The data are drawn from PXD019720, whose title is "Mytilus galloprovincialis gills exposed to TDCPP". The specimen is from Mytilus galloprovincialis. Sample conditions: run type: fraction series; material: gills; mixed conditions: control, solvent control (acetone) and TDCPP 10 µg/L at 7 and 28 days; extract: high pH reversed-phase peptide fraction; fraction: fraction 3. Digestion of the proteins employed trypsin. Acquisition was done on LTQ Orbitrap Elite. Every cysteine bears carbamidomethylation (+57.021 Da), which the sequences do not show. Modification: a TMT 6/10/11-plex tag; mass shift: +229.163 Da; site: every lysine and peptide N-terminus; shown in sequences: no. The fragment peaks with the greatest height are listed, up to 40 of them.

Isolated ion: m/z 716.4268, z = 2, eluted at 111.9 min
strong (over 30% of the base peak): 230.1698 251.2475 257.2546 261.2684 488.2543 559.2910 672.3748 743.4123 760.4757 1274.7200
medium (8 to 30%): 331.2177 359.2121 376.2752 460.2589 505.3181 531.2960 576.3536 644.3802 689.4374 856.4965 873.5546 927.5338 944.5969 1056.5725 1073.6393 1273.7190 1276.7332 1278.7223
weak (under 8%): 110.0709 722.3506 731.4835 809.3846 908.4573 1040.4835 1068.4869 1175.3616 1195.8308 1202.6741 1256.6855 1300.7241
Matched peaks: 376.2752 [y1], 505.3181 [y2], 576.3536 [y3], 689.4374 [y4], 760.4757 [y5], 873.5546 [y6], 944.5969 [y7], 1073.6393 [y8], 359.2121 [b1], 488.2543 [b2], 559.2910 [b3], 672.3748 [b4], 743.4123 [b5], 856.4965 [b6], 927.5338 [b7], 1056.5725 [b8], 331.2177 [a1], 460.2589 [a2], 531.2960 [a3], 644.3802 [a4], 230.1698 [cleaved tag]
Call: EEAIALAEK (very strong, 99%)
Modifications: only the fixed ones; Elemental formula: C58[13C]8H112N12[15N]2O20; Mass error: +0.3 ppm; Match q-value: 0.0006; Source protein: Elongation factor 2 (MGAL_10B026869, A0A8B6EYD8); Location: 294-302; Species: Mytilus galloprovincialis; Residues the ladder does not order: none